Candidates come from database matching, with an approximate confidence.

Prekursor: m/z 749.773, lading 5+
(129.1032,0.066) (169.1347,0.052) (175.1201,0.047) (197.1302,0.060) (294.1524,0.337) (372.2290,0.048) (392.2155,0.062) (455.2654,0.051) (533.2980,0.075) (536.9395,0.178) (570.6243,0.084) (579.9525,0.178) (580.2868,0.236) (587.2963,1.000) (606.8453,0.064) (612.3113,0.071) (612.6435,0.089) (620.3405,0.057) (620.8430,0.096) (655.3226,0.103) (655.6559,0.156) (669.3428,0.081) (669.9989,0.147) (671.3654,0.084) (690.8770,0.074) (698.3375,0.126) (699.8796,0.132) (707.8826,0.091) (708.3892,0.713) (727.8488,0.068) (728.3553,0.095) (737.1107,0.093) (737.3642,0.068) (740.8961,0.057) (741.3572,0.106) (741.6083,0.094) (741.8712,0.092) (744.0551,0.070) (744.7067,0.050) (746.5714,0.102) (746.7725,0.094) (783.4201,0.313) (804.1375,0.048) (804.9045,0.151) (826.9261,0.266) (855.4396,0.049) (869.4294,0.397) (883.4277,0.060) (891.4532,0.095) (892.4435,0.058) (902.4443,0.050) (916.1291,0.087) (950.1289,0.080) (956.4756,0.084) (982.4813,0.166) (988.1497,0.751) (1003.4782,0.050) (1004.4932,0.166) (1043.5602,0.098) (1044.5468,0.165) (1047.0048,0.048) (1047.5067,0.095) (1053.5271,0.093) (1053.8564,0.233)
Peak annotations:
int. PV-CO 169.1347
y1 175.1201
int. PV 197.1302
y4++ 294.1524
y6++ 392.2155
b5 533.2980
b14+++ 536.9395
b15+++ 579.9525
b15+++ isotope 580.2868
y4 587.2963
b16+++ 612.3113
b16+++ isotope 612.6435
b17+++ 655.3226
b17+++ isotope 655.6559
y5-NH3 669.3428
y17+++ 669.9989
b18+++ 698.3375
y6 783.4201
b14++ 804.9045
y14++ 826.9261
b15++ 869.4294
y15++ 891.4532
y23+++ 902.4443
b24+++ 916.1291
b17++ 982.4813
b26+++ 988.1497
y17++ 1004.4932
b18++ 1047.0048
b18++ isotope 1047.5067
b28+++ 1053.5271
b28+++ isotope 1053.8564
Sequence: AARPHLEHQRPAEDEPEEPARETVTDPVPWER
Reliability: 0.90
Molecular formula: C161H246N50O54
Matched intensity: 65%
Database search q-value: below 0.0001
Protein: Yip1 domain-containing protein (C3Y92_18430, A0A4P6HQN7)
Residues: 334-365
Residues whose order the peaks leave open: A1-H5, L6-Q9, R10-D14, P19-V24, T25-D26, P27-V28, P29-E31

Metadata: Recorded for this sample: material: cells; genotype: wild type; treatment: electron donor: methanol; dose: 20 mM; medium: sulfate basal medium with cobalt and vitamin B12; time: mid-exponential phase. Protease used: trypsin. Setup: Orbitrap Exploris 480, HCD.